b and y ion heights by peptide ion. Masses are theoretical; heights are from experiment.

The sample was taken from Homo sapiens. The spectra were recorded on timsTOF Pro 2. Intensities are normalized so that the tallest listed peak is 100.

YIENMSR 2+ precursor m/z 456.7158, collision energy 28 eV
262.151 4 y2
277.155 10 b2
393.191 13 y3
406.197 2 b3
507.234 13 y4
636.277 100 y5
749.361 18 y6

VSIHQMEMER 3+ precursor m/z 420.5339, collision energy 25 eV
304.162 14 y2
348.146 16 y5²⁺
435.202 31 y3
437.251 3 b4
480.705 84 y7²⁺
537.247 10 y8²⁺
564.245 60 y4
565.309 7 b5
580.763 100 y9²⁺
695.285 68 y5
696.350 6 b6
823.344 90 y6
825.392 12 b7
960.403 18 y7

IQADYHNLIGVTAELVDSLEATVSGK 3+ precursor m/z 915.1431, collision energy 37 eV
204.134 62 y2
242.150 43 b2
291.166 100 y3
390.235 14 y4
491.282 15 y5
534.777 89 b9²⁺
553.290 54 y11²⁺
562.320 68 y6
563.288 62 b10²⁺
609.832 26 y12²⁺
612.822 17 b11²⁺
663.346 94 b12²⁺
691.362 73 y7
698.865 63 b13²⁺
709.872 30 y14²⁺
763.386 80 b14²⁺
804.446 14 y8
819.928 56 b15²⁺
838.441 67 y17²⁺
869.462 46 b16²⁺
891.478 29 y9
955.463 44 b8
1006.505 29 y10
1105.573 31 y11
1218.658 14 y12
1224.637 29 b11
1347.700 12 y13